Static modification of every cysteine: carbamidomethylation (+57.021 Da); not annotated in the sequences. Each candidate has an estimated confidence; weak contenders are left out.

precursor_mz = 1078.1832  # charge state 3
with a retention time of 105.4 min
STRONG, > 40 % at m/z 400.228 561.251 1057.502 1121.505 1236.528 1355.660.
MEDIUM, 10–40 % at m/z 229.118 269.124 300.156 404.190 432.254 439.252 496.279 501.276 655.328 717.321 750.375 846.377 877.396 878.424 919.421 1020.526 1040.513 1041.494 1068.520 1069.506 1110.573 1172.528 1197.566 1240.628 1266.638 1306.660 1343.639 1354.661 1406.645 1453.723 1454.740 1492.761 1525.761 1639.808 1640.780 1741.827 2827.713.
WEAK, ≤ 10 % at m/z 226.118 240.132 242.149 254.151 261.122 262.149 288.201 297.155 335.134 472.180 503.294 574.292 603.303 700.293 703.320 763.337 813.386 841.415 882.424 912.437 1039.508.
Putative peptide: VVPLLDTDWAGVEPGNYGIDPFNM[+15.9949]DTPQR [90%]
PTMs: oxidation on M24 | Bonds covered: 10 of 28 | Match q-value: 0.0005 | Protein: Light harvesting protein (PANT1444_LOCUS7101, A0A7S0ED18) | Protein's organism: Phaeocystis antarctica
Peak assignments: int(PGN) at 269.124 | int(GNY) at 335.134 | y3 at 400.228 | int(PLLD) at 439.252 | y4 at 501.276 | y9^2 at 561.251 | int(PLLDTD) at 655.328 | y6 at 763.337 | y7-CH4SO at 813.386 | y7 at 877.396 | y16^2 at 919.421 | y9-CH4SO at 1057.502 | b10 at 1110.573 | y9 at 1121.505 | y10-CH4SO at 1172.528 | y10 at 1236.528 | y12 at 1406.645 | b14 at 1492.761

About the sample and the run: The material is from Phaeocystis antarctica. The digesting enzyme was trypsin. Acquisition instrument: Q Exactive.